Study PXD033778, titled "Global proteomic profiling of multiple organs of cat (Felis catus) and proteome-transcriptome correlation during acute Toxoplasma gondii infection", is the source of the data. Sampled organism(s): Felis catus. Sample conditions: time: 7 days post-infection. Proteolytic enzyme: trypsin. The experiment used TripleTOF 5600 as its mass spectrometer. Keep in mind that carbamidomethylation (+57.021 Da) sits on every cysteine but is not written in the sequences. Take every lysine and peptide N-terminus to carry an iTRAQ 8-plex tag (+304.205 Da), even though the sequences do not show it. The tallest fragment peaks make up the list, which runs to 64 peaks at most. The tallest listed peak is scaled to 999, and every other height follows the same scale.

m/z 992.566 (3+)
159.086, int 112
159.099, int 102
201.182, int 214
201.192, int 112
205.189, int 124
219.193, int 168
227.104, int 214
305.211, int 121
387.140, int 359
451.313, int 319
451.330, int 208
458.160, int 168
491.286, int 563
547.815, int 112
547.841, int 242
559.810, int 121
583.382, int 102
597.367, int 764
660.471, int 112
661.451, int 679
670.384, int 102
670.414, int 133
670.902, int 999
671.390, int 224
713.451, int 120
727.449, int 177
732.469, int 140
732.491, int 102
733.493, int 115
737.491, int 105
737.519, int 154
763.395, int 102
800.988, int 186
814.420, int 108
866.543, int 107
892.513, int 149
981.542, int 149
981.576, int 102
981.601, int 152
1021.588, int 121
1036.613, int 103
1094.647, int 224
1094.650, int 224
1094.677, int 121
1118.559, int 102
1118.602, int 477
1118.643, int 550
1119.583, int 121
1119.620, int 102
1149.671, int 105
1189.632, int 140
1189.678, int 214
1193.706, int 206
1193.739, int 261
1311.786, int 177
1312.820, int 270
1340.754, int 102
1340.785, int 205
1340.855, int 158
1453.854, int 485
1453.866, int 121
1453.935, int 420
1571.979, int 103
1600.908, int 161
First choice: KEDLVFIFWAPECAPLK
Match confidence: 0.99
Modifications: only the fixed ones
Backbone bonds with an ion: 14 of 16
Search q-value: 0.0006
Protein: ADF-H domain-containing protein (MANF, A0ABI7ZQ15)
Peaks accounted for:
- 451.313: y(1)
- 661.451: y(3)
- 732.491: y(4)
- 892.513: y(5)
- 1118.602: y(7)
- 559.810: y(7)^2+
- 1189.632: y(8)
- 737.519: b(1)
- 866.543: b(2)
- 981.576: b(3)
- 491.286: b(3)^2+
- 1094.677: b(4)
- 547.841: b(4)^2+
- 1193.739: b(5)
- 597.367: b(5)^2+
- 1340.785: b(6)
- 670.902: b(6)^2+
- 1453.866: b(7)
- 727.449: b(7)^2+
- 800.988: b(8)^2+
- 305.211: whole tag